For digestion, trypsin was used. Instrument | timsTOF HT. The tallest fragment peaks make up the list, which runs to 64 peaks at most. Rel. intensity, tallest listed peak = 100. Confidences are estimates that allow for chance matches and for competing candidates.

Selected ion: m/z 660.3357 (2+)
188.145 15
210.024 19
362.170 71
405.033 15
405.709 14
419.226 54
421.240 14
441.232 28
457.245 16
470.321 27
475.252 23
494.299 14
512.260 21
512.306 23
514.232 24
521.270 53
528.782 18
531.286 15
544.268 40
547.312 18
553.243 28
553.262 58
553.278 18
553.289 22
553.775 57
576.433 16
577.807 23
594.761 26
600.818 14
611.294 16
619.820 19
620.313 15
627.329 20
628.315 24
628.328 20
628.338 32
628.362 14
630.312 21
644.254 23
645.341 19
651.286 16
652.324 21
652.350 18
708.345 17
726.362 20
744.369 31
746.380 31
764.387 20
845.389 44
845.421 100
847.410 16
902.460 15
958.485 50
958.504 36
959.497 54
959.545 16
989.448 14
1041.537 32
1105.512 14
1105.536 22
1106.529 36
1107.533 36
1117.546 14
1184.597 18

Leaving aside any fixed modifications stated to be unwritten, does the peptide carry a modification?
Yes, record oxidation on M3.

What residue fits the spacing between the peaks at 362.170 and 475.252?
Spacing 113.082 -> leucine or isoleucine (L/I), residue mass 113.084.

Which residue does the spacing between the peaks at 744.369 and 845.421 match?
They sit 101.052 apart, and that matches threonine (T) (residue mass 101.048).

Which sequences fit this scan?
TIM(+15.99)LTSTHSGAGK - 0.99

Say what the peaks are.
y5 = 419.226, y8 = 744.369, y9 = 845.421, y10 = 958.504, y11 = 1105.536, y11++ = 553.262, b3 = 362.170, b4 = 475.252, b7 = 764.387, y8-H2O = 726.362, y11-CH4SO = 1041.537, y11-CH4SO++ = 521.270, y11-H2O++ = 544.268, b4-H2O = 457.245, b5-CH4SO = 512.306, b7-H2O = 746.380, prec-CH4SO++ = 628.338

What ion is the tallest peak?
mz=845.421; ion=y9; description=the last 9 residues (TSTHSGAGK), charge 1+

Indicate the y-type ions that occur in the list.
y5, y8, y9, y10 and y11.

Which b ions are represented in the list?
b3, b4 and b7.